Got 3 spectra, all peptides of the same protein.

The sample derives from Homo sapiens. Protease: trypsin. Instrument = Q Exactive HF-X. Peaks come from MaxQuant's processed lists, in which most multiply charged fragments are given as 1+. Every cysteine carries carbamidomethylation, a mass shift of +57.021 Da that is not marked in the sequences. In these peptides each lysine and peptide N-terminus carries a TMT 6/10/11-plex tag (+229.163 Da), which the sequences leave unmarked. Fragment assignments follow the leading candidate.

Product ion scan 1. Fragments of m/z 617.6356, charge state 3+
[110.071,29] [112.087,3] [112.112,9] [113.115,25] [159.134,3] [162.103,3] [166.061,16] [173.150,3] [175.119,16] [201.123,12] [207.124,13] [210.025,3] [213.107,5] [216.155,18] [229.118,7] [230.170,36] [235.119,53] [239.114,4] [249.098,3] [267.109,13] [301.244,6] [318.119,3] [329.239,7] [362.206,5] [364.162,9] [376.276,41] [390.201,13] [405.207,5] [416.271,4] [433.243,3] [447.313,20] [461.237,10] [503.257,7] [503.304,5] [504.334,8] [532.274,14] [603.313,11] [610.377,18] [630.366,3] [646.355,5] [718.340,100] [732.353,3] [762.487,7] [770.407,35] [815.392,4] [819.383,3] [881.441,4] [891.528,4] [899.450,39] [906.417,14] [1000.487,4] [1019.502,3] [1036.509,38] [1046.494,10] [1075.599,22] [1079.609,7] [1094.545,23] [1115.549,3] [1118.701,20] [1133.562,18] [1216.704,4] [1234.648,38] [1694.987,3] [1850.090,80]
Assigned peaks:
b5: 718.340
int PH: 235.119
y1: 376.276
y5: 899.450
y6: 1036.509
intact tag: 230.170
y4: 770.407
H immonium: 110.071
y2: 447.313
y7: 1133.562
y3: 610.377
b3: 532.274
int HE: 267.109
int PH-CO: 207.124
b1: 390.201
b4: 603.313
b2: 461.237
int PHE: 364.162
a1: 362.206
y5-H2O: 881.441
b6: 815.392
int HE-CO: 239.114
int HE-H2O: 249.098
a2: 433.243
y7-H2O: 1115.549
Call: CAAADPHECYAK 0.99

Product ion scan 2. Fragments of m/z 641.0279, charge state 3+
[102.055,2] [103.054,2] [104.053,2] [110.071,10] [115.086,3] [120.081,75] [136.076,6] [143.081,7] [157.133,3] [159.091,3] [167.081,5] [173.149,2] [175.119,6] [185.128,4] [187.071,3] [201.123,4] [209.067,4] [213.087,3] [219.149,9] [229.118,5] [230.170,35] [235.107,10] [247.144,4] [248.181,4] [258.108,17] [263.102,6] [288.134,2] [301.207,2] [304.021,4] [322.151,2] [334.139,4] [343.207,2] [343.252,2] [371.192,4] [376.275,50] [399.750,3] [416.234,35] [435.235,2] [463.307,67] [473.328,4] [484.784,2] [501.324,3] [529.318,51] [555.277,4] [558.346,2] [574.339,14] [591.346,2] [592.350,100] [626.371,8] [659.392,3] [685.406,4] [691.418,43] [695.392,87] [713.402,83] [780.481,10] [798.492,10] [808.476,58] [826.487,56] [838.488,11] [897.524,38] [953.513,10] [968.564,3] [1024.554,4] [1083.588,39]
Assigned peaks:
y3: 592.350
b5-H2O: 695.392
b5: 713.402
F immonium: 120.081
y2: 463.307
b6-H2O: 808.476
b6: 826.487
b3: 529.318
y1: 376.275
y4: 691.418
b9: 1083.588
b7: 897.524
b2: 416.234
intact tag: 230.170
int AAD: 258.108
y3-H2O: 574.339
y5: 838.488
a6: 798.492
y6: 953.513
int DF-CO: 235.107
int FV-CO: 219.149
b4: 626.371
int AA: 143.081
int DF: 263.102
int DL: 229.118
int LAAD: 371.192
y7: 1024.554
int FV: 247.144
a5: 685.406
int SL: 201.123
int LA: 185.128
int PSLAAD: 555.277
int ADF: 334.139
a3: 501.324
b8: 968.564
int AA-CO: 115.086
int LA-CO: 157.133
int AD: 187.071
b1: 301.207
E immonium: 102.055
Call: ADLPSLAADFVESK 0.99

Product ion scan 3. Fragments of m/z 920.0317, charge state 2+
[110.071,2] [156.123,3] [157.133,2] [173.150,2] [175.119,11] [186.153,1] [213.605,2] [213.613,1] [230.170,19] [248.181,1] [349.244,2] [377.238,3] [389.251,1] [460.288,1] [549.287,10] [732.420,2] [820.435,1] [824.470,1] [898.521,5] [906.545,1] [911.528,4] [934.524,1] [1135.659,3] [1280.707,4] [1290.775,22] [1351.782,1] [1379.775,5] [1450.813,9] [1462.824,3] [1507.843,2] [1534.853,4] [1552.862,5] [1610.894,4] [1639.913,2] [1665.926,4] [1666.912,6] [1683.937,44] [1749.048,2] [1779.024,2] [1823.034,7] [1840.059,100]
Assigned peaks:
y9: 1290.775
intact tag: 230.170
y1: 175.119
b3: 549.287
b9: 1450.813
b8: 1379.775
b7: 1280.707
b1: 377.238
y11: 1462.824
a1: 349.244
b4: 906.545
y4: 460.288
y7: 820.435
a8: 1351.782
y3: 389.251
b11-NH3²⁺: 824.470
Call: FGDKLCTVATLR 0.99

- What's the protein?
  Albumin (ALB, P02768).

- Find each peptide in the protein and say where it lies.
  FGDKLCTVATLR (94-105), ADLPSLAADFVESK (324-337), CAAADPHECYAK (385-396).

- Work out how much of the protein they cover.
  The peptides include 38 of the 609 residues of the protein (6%).